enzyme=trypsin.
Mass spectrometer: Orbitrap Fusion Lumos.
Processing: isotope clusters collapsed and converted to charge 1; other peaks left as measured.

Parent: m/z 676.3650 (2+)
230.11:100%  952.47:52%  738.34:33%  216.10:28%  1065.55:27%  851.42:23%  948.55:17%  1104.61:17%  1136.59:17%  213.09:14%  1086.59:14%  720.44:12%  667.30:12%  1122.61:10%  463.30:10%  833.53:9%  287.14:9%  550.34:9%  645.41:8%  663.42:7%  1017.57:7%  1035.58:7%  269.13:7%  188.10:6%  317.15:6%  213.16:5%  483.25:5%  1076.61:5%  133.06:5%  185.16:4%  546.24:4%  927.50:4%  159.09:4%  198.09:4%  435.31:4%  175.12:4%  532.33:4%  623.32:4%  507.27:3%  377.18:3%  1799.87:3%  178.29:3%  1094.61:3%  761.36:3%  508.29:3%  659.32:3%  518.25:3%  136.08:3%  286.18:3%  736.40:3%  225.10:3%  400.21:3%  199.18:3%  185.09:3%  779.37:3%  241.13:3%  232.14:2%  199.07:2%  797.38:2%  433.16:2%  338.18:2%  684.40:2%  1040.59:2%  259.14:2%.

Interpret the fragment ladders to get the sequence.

With a charge of 2+, the precursor at m/z 676.3650 amounts to 1350.715 Da as a neutral molecule.

In the y series, reading runs from the C-terminus and begins at water plus a proton (19.018):
y1 133.06: +114.04 = N
y2 230.11: +97.05 = P
y3 317.15: +87.04 = S
Step from the final y ion to the whole peptide (MH+): 1034.57 = an open gap

Stepping through the b ions from the N-terminus, beginning from a proton (1.007):
b2 213.16: +212.15 = tentatively L/I + V, order unknown
b4 463.30: +250.14 = tentatively H + L/I, order unknown
b5 550.34: +87.04 = S
b6 663.42: +113.08 = L/I
b7 720.44: +57.02 = G
b8 833.53: +113.09 = L/I
b9 948.55: +115.02 = D
b10 1035.58: +87.03 = S
b11 1122.61: +87.03 = S
Delta (MH+ - H2O - last b): 211.10 = tentatively N + P, order unknown

Sequence with mass gaps: (212.15 Da)(250.14 Da)SLGLDSSPN. Mass does not tell L from I, so L stands for either.

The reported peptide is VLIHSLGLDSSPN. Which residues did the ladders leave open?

212.15: VL, 212.152 by calculation
250.14: IH, 250.143 by calculation
The whole peptide comes to 1350.714 Da, against 1350.715 measured.

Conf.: 0.99
Labelled peaks:
230.11: y2
948.55: b9
1104.61: b11-H2O
213.09: y2-NH3
720.44: b7
1122.61: b11
463.30: b4
833.53: b8
550.34: b5
645.41: b6-H2O
663.42: b6
1017.57: b10-H2O
1035.58: b10
317.15: y3
213.16: b2
133.06: y1
185.16: a2
435.31: a4
532.33: b5-H2O
225.10: internal HS
185.09: internal SP
338.18: internal IHS